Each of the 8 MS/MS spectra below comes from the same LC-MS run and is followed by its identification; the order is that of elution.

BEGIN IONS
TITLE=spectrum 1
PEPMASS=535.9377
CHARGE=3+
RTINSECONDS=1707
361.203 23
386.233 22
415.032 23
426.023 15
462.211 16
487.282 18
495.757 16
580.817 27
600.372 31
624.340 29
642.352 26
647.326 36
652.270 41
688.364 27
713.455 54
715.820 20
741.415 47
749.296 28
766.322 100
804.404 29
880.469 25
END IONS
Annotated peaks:
y6 652.270
y7 766.322
b6 642.352
b7 741.415
y7-NH3 749.296
b6-H2O 624.340
ID: EKLDGVVVNGSMDSR - 0.90
PTMs: none | Chemical formula: C65H112N20O25S | Calculated monoisotopic mass: 1604.7828 Da

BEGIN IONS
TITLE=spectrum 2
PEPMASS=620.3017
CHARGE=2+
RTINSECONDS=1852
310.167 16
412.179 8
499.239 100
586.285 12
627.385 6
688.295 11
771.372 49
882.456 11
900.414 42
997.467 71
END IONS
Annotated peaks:
y4 586.285
y6 771.372
y7 900.414
y8 997.467
y8 2+ 499.239
int. PEGQFE 688.295
ID: ELPEGQFEYK - 0.90
PTMs: none | Chemical formula: C57H82N12O19 | Calculated monoisotopic mass: 1238.5819 Da

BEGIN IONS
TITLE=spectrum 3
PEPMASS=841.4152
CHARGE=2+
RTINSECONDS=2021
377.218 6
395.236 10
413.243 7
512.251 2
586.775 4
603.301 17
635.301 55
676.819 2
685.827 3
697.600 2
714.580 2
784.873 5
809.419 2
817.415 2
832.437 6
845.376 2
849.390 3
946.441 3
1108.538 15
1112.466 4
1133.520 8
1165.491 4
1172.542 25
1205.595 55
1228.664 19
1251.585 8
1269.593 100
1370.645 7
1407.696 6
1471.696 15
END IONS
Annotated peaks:
y4 512.251
y8 946.441
y10 1172.542
y10 2+ 586.775
y11 1269.593
y11 2+ 635.301
y12 1370.645
y12 2+ 685.827
y13 1471.696
y14 2+ 784.873
b4 413.243
y10-CH4SO 1108.538
y11-CH4SO 1205.595
y11-H2O 1251.585
y11-CH4SO 2+ 603.301
y12-H2O 2+ 676.819
y13-CH4SO 1407.696
b4-H2O 395.236
p-CH4SO 2+ 809.419
ID: LPTTPPESM[+15.9949]TVSMFK - 0.90 / LPTTPPESMTVSM[+15.9949]FK - 0.10
PTMs: oxidation on M9 | Chemical formula: C74H120N16O24S2 | Calculated monoisotopic mass: 1680.8103 Da

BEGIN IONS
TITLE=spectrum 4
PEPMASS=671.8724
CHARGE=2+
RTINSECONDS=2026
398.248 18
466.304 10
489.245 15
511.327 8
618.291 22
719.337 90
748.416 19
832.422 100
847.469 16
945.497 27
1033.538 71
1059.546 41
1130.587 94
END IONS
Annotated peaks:
y5 489.245
y6 618.291
y7 719.337
y8 832.422
y9 945.497
y10 1059.546
y11 1130.587
b5 511.327
ID: LVANLITEAGADR - 0.99
PTMs: none | Chemical formula: C57H99N17O20 | Calculated monoisotopic mass: 1341.7252 Da

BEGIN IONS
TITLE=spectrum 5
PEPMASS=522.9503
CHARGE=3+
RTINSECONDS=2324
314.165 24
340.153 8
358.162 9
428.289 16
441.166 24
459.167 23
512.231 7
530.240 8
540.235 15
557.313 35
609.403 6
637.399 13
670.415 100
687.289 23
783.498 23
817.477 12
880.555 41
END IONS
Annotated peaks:
y4 428.289
y6 670.415
y7 783.498
y8 880.555
b4 459.167
b6 687.289
b4-H2O 441.166
b5-H2O 540.235
int. EEV-H2O 340.153
int. EEV 358.162
int. PILEAL 637.399
ID: EAEEVEPILEALPK - 0.90
PTMs: none | Chemical formula: C70H115N15O25 | Calculated monoisotopic mass: 1565.8189 Da

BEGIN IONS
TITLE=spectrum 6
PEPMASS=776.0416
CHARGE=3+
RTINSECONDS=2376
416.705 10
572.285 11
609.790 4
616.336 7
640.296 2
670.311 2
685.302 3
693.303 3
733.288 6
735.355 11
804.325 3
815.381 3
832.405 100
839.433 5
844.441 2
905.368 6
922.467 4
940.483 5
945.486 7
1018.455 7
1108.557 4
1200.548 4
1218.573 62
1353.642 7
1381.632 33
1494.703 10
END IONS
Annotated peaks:
y4 572.285
y5 735.355
y6 832.405
y6 2+ 416.705
y7 945.486
y8 1108.557
b8 839.433
b9 940.483
b11 1218.573
b11 2+ 609.790
b12 1381.632
b13 1494.703
y6-NH3 815.381
y10-NH3 2+ 685.302
b9-H2O 922.467
b11-H2O 1200.548
a12 1353.642
ID: SLLTAHTDTYDYLPYFYSR - 0.90
PTMs: none | Chemical formula: C109H152N24O33 | Calculated monoisotopic mass: 2325.0954 Da

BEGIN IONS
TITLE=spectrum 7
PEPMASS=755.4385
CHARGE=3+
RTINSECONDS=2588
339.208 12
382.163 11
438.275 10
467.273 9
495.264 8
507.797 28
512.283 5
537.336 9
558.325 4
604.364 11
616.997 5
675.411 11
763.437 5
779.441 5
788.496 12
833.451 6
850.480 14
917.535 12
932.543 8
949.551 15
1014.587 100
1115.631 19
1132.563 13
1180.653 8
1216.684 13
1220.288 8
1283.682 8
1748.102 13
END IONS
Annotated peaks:
y6 604.364
y7 675.411
y8 788.496
y9 917.535
y10 1014.587
y10 2+ 507.797
y11 1115.631
y11 2+ 558.325
y12 1216.684
b6 512.283
b9 779.441
b10 850.480
b11 949.551
y16-NH3 2+ 763.437
b6-NH3 495.264
b10-NH3 833.451
int. PLGAV 438.275
ID: GIGNGLPLGAVVTTPEIASVLASK - 0.90
PTMs: none | Chemical formula: C101H174N26O32 | Calculated monoisotopic mass: 2263.2787 Da

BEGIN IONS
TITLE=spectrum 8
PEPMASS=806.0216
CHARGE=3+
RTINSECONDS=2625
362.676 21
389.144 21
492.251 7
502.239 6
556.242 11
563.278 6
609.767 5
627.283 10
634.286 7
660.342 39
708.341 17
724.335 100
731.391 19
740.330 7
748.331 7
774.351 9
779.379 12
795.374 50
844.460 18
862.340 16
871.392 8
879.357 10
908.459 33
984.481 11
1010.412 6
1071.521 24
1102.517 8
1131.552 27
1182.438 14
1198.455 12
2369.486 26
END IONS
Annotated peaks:
y4 556.242
y5 627.283
y6 724.335
y7 795.374
y8 908.459
y9 1071.521
b5 634.286
b6 748.331
b10 1198.455
y4-CH4SO 492.251
y6-CH4SO 660.342
y8-CH4SO 844.460
b3-NH3 389.144
b7-NH3 862.340
ID: QYNLDNMM[+15.9949]DGFYIAPAFM[+15.9949]DK - 0.95
PTMs: oxidation on M8 and oxidation on M18 | Chemical formula: C107H154N24O34S3 | Calculated monoisotopic mass: 2415.0221 Da

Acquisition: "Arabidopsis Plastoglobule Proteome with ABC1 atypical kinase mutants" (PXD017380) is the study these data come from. The sample was obtained from Arabidopsis thaliana. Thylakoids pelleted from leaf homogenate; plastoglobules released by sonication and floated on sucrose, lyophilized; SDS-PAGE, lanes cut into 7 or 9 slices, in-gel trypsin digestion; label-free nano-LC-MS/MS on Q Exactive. Recorded for this sample: strain: Col-0; time: 2.5 weeks growth; medium: soil, 16 hour photoperiod. The peptides result from digestion with trypsin. Spectrometer: Q Exactive.